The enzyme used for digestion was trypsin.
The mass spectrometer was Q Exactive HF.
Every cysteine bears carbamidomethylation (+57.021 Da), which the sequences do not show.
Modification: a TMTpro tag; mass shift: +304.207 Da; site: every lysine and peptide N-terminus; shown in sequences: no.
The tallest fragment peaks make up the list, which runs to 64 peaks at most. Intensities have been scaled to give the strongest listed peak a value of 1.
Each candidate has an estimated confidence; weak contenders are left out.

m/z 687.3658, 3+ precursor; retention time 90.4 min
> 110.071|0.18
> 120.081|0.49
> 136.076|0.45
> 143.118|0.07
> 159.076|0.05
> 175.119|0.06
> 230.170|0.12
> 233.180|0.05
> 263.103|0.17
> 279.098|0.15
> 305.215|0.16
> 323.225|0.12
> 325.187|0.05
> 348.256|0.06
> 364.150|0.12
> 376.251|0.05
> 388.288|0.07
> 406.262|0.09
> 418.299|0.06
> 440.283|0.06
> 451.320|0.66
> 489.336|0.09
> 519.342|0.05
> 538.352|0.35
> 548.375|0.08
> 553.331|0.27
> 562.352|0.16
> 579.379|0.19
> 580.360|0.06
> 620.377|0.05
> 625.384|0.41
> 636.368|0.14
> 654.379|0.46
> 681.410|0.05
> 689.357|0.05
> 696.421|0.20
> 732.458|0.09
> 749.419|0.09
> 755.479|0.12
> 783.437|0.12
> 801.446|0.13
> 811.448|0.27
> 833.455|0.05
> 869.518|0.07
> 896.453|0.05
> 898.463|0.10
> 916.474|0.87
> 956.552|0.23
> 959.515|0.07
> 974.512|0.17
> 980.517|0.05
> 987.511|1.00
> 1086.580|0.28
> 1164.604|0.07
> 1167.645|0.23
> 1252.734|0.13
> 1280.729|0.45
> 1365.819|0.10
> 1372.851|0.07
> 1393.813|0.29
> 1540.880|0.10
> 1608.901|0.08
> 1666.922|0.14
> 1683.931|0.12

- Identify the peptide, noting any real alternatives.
  1) TFTFDAVYDASSK (confidence 99%)

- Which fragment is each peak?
  y1 451.320, y2 538.352, y3 625.384, y4 696.421, y5 811.448, y6 974.512, b1 406.262, b2 553.331, b3 654.379, b4 801.446, b5 916.474, b6 987.511, b7 1086.580, b3-H2O 636.368, b4-H2O 783.437, b5-H2O 898.463, a6 959.515, int. AS 159.076, int. FD 263.103, int. YD 279.098, int. TFD 364.150, imm F 120.081, imm Y 136.076, cleaved tag 305.215